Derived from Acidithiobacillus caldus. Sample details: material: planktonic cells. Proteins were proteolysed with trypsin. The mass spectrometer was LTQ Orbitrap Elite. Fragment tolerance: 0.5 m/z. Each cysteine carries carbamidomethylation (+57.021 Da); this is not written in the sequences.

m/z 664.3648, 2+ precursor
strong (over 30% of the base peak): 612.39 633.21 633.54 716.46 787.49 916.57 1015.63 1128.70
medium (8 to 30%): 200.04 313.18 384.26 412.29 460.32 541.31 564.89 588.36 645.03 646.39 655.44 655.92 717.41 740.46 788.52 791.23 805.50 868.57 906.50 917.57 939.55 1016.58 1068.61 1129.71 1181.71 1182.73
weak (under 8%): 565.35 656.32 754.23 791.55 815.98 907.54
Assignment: AQLVEAGAQAEIK
Match confidence: 99%
Also possible: none
Modified residues: none; Elemental formula: C57H98N16O20; Explained intensity: 77%; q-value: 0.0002; Source protein: Large ribosomal subunit protein bL12 (rplL, A0A1E7YXN8); Neutral mass: 1326.715 Da
Assigned peaks: 200.04: b2 | 313.18: b3 | 384.26: a4 | 412.29: b4 | 460.32: y4 | 541.31: b5 | 564.89: y11^2+ | 588.36: y5 | 612.39: b6 | 655.44: p-H2O^2+ | 716.46: y7 | 717.41: y7 13C | 740.46: b8 | 787.49: y8 | 788.52: y8 13C | 868.57: b9 | 916.57: y9 | 917.57: y9 13C | 939.55: b10 | 1015.63: y10 | 1016.58: y10 13C | 1068.61: b11 | 1128.70: y11 | 1129.71: y11 13C | 1181.71: b12 | 1182.73: b12 13C